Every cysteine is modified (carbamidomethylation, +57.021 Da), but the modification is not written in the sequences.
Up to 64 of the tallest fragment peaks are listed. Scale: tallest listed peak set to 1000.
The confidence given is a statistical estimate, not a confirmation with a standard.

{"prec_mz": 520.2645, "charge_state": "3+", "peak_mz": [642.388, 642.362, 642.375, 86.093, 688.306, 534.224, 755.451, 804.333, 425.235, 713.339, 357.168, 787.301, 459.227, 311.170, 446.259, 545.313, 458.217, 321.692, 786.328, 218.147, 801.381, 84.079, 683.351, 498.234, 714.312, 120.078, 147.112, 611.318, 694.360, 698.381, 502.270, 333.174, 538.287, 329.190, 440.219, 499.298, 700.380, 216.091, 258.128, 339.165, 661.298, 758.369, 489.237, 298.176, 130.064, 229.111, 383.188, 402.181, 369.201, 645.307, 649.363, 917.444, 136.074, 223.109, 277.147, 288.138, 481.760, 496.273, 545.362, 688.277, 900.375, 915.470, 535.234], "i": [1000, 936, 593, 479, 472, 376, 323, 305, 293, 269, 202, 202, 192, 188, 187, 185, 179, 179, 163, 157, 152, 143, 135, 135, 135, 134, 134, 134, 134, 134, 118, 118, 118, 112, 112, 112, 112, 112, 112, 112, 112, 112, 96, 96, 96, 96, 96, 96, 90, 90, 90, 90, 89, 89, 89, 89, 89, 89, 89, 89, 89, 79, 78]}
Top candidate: NTLEWCLPVIDAK
Confidence: very high
Molecular formula: C70H111N17O21S
Matched intensity: 38%
Bonds covered: 7 of 12
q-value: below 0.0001
Taxon: Homo sapiens
Order taken from the database: N1-E4, W5-C6, P8-V9
Peak assignments: 642.388 [y_6] | 86.093 [L/I immonium] | 755.451 [y_7] | 804.333 [b_6] | 425.235 [internal PVID] | 787.301 [b_6-NH3] | 311.170 [b_3-H2O] | 446.259 [y_4] | 458.217 [b_4] | 321.692 [y_6++] | 786.328 [b_6-H2O] | 218.147 [y_2] | 84.079 [K-NH3 immonium] | 147.112 [y_1] | 333.174 [y_3] | 440.219 [b_4-H2O] | 496.273 [internal PVIDA] | 900.375 [b_7-NH3]

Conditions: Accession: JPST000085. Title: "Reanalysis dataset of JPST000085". The origin of the sample is Homo sapiens. Sample conditions: strain: 585A1 induced pluripotent stem cell line; material: cells. Digestion protease: trypsin. Acquired on TripleTOF 5600.